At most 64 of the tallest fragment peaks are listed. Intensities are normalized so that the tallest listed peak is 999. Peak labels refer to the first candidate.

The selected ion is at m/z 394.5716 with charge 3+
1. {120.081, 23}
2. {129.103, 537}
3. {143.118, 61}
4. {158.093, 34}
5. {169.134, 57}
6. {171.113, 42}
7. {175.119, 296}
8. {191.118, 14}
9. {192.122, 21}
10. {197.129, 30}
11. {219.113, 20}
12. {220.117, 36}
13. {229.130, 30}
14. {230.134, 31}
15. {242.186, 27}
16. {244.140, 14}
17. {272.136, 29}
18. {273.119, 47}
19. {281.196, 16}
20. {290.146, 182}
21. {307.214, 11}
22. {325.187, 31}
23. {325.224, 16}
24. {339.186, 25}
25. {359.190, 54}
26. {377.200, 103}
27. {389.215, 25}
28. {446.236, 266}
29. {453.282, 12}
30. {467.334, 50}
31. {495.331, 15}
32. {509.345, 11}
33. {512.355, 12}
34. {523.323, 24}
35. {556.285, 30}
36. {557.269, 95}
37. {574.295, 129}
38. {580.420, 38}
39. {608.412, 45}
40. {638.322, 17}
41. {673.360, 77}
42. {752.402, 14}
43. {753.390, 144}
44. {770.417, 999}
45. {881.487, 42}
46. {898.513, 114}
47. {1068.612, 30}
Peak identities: {"770.417": "y7", "175.119": "y1", "446.236": "y4", "290.146": "y2", "753.390": "y7-NH3", "574.295": "y5", "898.513": "y8", "377.200": "y7-NH3++", "557.269": "y5-NH3", "673.360": "y6", "143.118": "a2", "169.134": "internal PV-CO", "273.119": "y2-NH3", "608.412": "b6", "881.487": "y8-NH3", "171.113": "b2", "580.420": "a6", "158.093": "y1-NH3", "325.187": "internal PVQ", "197.129": "internal PV", "1068.612": "y10", "272.136": "y2-H2O", "242.186": "internal LK", "389.215": "y3", "325.224": "internal KPV", "453.282": "internal KPVQ", "509.345": "b5"}
Candidates, best first:
- LGLKPVQGVN(+0.98)R, 99%
PTMs: deamidation on N10 | Theoretical neutral mass: 1180.6928 Da | Bond coverage: 10 of 10 | Neutral mass: 1180.693 Da | Order taken from the database: none

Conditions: Species in the dataset: Spodoptera frugiperda and Trichoplusia ni. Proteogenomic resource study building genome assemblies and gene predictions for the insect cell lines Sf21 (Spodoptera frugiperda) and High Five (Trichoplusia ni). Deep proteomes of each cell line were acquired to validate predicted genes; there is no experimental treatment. Recorded for this sample: strain: High Five; material: cells; extract: tryptic peptides, high pH reversed-phase prefractionated; method: MaxQuant Andromeda peak list, HCD FTMS. Protease: trypsin. Where isotope peaks gave a fragment's charge, it was converted to its singly charged m/z.